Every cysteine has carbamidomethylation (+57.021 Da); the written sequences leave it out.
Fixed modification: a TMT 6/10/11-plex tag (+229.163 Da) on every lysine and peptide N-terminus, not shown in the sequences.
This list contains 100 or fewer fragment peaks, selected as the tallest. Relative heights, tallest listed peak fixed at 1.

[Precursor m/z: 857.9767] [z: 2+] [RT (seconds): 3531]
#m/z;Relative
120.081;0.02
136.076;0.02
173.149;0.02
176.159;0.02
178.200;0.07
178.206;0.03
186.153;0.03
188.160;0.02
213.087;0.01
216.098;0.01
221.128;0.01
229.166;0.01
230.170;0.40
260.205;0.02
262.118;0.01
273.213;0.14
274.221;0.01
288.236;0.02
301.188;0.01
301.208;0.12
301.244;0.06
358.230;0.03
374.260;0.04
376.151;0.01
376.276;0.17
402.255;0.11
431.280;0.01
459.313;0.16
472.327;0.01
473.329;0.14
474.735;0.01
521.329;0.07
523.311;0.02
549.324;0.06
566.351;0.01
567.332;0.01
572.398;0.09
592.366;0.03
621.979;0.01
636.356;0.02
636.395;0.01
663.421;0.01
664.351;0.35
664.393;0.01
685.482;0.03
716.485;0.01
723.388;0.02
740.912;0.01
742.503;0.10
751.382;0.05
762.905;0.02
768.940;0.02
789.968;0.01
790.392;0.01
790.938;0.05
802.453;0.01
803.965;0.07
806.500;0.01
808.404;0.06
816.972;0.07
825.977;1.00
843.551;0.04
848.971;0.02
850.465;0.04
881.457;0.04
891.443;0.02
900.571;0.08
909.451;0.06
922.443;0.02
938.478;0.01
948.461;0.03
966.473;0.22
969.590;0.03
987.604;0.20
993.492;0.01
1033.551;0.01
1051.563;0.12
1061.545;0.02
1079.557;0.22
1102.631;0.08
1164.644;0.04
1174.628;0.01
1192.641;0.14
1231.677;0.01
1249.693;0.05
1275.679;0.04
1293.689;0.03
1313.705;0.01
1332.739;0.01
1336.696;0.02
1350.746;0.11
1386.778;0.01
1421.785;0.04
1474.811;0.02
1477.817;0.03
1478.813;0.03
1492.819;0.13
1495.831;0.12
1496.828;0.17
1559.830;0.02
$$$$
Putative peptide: ATFDSGTGLLM[Oxidation]K
P(correct): 0.99
Alternatives: n/a
Modified residues: oxidation on M11 | Elemental formula: C70[13C]8H129N15[15N]2O23S | Calculated monoisotopic mass: 1713.9377 Da | Explained intensity: 73% | Cleavages seen: 11 of 11 | Protein match: Lysosomal alpha-mannosidase (Man2b1, O09159) | Residues: 615-626
Annotation: F immonium at 120.081, GTG internal at 216.098, tag ion at 230.170, a1 at 273.213, b1 at 301.208, a2 at 374.260, y1 at 376.276, b2 at 402.255, y2-CH4SO at 459.313, a3 at 521.329, y2 at 523.311, b3 at 549.324, y3-CH4SO at 572.398, a4 at 636.356, y3 at 636.395, b4 at 664.351, y4-CH4SO at 685.482, a5 at 723.388, y5-CH4SO at 742.503, b5 at 751.382, b6-H2O at 790.392, y5 at 806.500, b6 at 808.404, p-CH4SO²⁺ at 825.977, y6-CH4SO at 843.551, p-H2O²⁺ at 848.971, a7 at 881.457, b7-H2O at 891.443, y7-CH4SO at 900.571, b7 at 909.451, a8 at 938.478, b8-H2O at 948.461, b8 at 966.473, y8-CH4SO at 987.604, a9 at 1051.563, b9-H2O at 1061.545, b9 at 1079.557, y9-CH4SO at 1102.631, a10 at 1164.644, b10-H2O at 1174.628, b10 at 1192.641, y10-CH4SO at 1249.693, b11-CH4SO at 1275.679, y10 at 1313.705, y11-CH4SO at 1350.746

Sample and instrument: Species: Mus musculus. Conditions of this sample: run type: fraction series; material: liver; genotype: Hlcs floxed; time: 24 h fasted; tmt mix: eGFP-injected control and iCre-injected Hlcs liver knockout; fraction: 8. The enzyme used for digestion was trypsin. Acquired on Orbitrap Fusion Lumos with HCD.